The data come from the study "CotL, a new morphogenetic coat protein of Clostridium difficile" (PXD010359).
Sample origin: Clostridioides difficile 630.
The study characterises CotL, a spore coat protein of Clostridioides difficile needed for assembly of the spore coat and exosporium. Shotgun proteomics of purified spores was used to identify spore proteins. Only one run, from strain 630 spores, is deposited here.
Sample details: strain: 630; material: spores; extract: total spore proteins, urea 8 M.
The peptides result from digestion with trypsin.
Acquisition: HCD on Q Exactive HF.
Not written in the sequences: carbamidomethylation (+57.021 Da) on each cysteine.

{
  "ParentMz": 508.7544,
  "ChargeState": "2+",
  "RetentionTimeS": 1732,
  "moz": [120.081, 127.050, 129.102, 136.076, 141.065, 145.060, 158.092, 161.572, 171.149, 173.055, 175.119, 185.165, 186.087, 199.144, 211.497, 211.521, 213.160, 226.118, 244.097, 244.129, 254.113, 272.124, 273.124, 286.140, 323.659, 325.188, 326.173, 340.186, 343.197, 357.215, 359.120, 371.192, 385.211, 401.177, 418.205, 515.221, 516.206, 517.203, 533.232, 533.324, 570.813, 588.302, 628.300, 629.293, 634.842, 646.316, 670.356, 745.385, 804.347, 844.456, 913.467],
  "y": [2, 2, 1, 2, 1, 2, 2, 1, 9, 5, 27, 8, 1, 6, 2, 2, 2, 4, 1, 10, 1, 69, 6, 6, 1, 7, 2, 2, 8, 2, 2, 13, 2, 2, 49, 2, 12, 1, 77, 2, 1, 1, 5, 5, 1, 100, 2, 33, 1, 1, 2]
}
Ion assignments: 175.12: y1, 418.21: y4, 533.23: y5, 646.32: y6, 323.66: y6^2, 745.39: y7, 844.46: y8, 173.06: b2, 272.12: b3, 371.19: b4, 158.09: y1-NH3, 401.18: y4-NH3, 515.22: y5-H2O, 516.21: y5-NH3, 628.30: y6-H2O, 629.29: y6-NH3, 254.11: b3-H2O, 145.06: a2, 244.13: a3, 343.20: a4, 171.15: int(VV-CO), 185.17: int(VI-CO), 199.14: int(VV), 213.16: int(VI), 286.14: int(IN(deam)G), 359.12: int(N(deam)GAD), 385.21: int(VIN(deam)G)
First choice: GDVVIN(deam)GADR (very high)
Mass error: +0.8 ppm
Intensity explained: 90%
Backbone bonds with an ion: 6 of 9
Organism: Clostridioides difficile
Order not shown by the fragments: G1-D2, G7-D9